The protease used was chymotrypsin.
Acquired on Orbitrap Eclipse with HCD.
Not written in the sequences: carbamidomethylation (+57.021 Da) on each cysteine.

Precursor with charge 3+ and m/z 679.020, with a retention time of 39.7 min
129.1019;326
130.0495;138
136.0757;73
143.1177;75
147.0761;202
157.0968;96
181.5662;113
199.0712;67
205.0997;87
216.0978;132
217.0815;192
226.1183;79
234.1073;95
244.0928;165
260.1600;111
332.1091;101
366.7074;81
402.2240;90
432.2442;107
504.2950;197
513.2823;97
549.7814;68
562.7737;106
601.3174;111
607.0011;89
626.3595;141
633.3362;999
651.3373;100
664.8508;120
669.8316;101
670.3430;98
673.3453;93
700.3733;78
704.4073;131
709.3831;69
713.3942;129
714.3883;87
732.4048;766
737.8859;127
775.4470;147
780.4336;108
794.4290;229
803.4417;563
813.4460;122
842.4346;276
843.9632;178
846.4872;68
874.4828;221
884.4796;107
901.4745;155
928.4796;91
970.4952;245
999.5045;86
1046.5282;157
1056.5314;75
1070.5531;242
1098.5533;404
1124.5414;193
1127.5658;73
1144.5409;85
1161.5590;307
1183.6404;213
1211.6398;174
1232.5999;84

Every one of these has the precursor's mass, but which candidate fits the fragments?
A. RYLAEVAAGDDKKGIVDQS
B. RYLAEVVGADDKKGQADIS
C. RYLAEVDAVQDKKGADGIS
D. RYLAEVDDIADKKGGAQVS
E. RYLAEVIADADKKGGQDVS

A (RYLAEVAAGDDKKGIVDQS).

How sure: 99%
Fragment ions: 136.0757 = imm. Y | 216.0978 = y2-H2O | 217.0815 = y2-NH3 | 234.1073 = y2 | 244.0928 = int(DQ) | 332.1091 = y3-NH3 | 366.7074 = b6 2+ | 402.2240 = b7 2+ | 504.2950 = b4 | 633.3362 = b5 | 673.3453 = p-NH3 3+ | 700.3733 = b13-H2O 2+ | 704.4073 = a6 | 709.3831 = b13 2+ | 714.3883 = b6-H2O | 732.4048 = b6 | 737.8859 = b14 2+ | 775.4470 = a7 | 794.4290 = b15 2+ | 803.4417 = b7 | 843.9632 = b16 2+ | 846.4872 = a8 | 874.4828 = b8 | 901.4745 = b17 2+ | 1046.5282 = b10 | 1144.5409 = b11-NH3 | 1161.5590 = b11 | 1232.5999 = y12